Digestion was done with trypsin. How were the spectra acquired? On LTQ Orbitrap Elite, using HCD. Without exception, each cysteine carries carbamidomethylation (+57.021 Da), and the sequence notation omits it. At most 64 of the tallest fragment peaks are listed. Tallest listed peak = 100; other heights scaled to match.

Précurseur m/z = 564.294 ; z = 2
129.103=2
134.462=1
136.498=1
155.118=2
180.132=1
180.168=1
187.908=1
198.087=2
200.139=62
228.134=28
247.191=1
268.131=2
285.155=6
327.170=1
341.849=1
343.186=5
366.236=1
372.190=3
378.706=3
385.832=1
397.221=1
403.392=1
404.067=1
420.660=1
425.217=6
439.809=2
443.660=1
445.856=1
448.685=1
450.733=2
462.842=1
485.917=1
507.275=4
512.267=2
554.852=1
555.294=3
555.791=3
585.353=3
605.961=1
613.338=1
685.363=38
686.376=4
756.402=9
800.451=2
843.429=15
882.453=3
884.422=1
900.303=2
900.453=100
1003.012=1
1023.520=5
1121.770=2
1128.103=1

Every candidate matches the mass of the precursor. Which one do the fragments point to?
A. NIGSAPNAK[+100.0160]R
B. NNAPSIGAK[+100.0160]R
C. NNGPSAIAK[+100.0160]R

Answer A: NIGSAPNAK[+100.0160]R. The counts of b and y ions that match are 11 for A, 1 for B and 1 for C.

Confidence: 0.99
Assigned peaks: a(2) at 200.139; b(2) at 228.134; b(3)-NH3 at 268.131; b(3) at 285.155; y(5)^2+ at 343.186; b(4) at 372.190; y(6)^2+ at 378.706; b(5)-H2O at 425.217; y(8)^2+ at 450.733; y(9)^2+ at 507.275; p-H2O^2+ at 555.294; p-NH3^2+ at 555.791; y(5) at 685.363; y(6) at 756.402; y(7) at 843.429; y(8)-H2O at 882.453; y(8) at 900.453